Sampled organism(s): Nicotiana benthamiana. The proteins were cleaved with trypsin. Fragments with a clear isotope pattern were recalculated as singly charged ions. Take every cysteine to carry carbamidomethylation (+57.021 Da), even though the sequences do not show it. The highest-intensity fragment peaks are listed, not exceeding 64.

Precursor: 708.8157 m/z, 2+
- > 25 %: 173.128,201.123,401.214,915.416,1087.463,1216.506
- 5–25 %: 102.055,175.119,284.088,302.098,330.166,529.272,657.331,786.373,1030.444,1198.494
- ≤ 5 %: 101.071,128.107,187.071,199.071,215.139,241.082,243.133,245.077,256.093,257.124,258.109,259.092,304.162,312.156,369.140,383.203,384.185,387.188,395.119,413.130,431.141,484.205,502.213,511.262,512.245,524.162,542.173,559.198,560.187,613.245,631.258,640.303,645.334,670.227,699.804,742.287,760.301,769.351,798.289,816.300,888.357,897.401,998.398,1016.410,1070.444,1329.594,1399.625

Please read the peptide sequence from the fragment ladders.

Charge 2+ and m/z 708.8157 put the neutral mass of the precursor at 1415.617 Da.

Take water plus a proton (19.018) as the start and read the y series from the C-terminus:
y1 175.119: +156.101 = R
y2 304.162: +129.043 = E
y3 401.214: +97.052 = P
y4 529.272: +128.058 = Q
y5 657.331: +128.059 = Q
y6 786.373: +129.042 = E
y7 915.416: +129.043 = E
y8 1030.444: +115.028 = D
y9 1087.463: +57.019 = G
y10 1216.506: +129.043 = E
y11 1329.594: +113.088 = L/I
From the final y ion to the full peptide (MH+): 87.03 = S

The b series is read from the N-terminus and starts from a proton (1.007):
b2 201.123: +200.116 = possibly L/I + S, or T + V
b3 330.166: +129.043 = E
b4 387.188: +57.022 = G
b5 502.213: +115.025 = D
b6 631.258: +129.045 = E
b7 760.301: +129.043 = E
b8 888.357: +128.056 = Q
b9 1016.410: +128.053 = Q
The last b ion falls 382.20 short of MH+ minus water, which corresponds to a gap (residues unknown)

The peptide SLEGDEEQQPER is the match, with a theoretical mass of 1415.616 Da. Telling L from I takes more than these masses.

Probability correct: 99%
Annotation: y1 175.119, y2 304.162, y3 401.214, y4 529.272, y5 657.331, y6 786.373, y7 915.416, y8 1030.444, y9 1087.463, y10 1216.506, y11 1329.594, b2 201.123, b3 330.166, b4 387.188, b5 502.213, b6 631.258, b7 760.301, b8 888.357, b9 1016.410, y3-H2O 383.203, y3-NH3 384.185, y4-H2O 511.262, y4-NH3 512.245, y5-NH3 640.303, y6-NH3 769.351, y7-H2O 897.401, y9-NH3 1070.444, y10-H2O 1198.494, b3-H2O 312.156, b5-H2O 484.205, b6-H2O 613.245, b7-H2O 742.287, b9-H2O 998.398, a2 173.128, p-H2O²⁺ 699.804, EG internal 187.071, LE-CO internal 215.139, EE-H2O internal 241.082, LE internal 243.133, DE internal 245.077, QQ internal 257.124, EQ internal 258.109, EE internal 259.092, EGD-H2O internal 284.088, EGD internal 302.098, EGDE internal 431.141, imm(Q) 101.071, imm(E) 102.055